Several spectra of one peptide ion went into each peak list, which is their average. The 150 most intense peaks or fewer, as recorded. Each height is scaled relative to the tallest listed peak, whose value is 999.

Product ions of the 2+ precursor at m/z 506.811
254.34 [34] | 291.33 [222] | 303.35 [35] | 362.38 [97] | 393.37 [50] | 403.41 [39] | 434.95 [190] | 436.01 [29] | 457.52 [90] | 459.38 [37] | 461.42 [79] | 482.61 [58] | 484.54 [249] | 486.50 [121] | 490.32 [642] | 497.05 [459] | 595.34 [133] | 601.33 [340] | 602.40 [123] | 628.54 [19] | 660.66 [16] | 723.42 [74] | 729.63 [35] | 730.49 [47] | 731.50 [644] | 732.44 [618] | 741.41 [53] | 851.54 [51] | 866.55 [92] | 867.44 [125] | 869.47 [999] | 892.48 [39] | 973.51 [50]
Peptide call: (+144.10)-HLQAGAK(+144.10)
Conf.: 95%
Not ruled out: nothing close
Modifications: an iTRAQ 4-plex tag on the N-terminus and an iTRAQ 4-plex tag on K7
Formula: C39[13C]6H77N13[15N]2O11
Calculated monoisotopic mass: 1011.6069 Da
Matched intensity: 28%
Backbone bonds with an ion: 4 of 6
Source protein: Glyceraldehyde-3-phosphate dehydrogenase GAPA2, chloroplastic (GAPA2, Q9LPW0)
Position in protein: 174-180
Assignments: 291.33 (y1), 362.38 (y2), 490.32 (y4), 731.50 (y6), 254.34 (a1)

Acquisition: Material from Arabidopsis thaliana was analysed. Spectra were acquired by CID fragmentation. Low-resolution MS/MS; allow 0.5 m/z on fragment masses.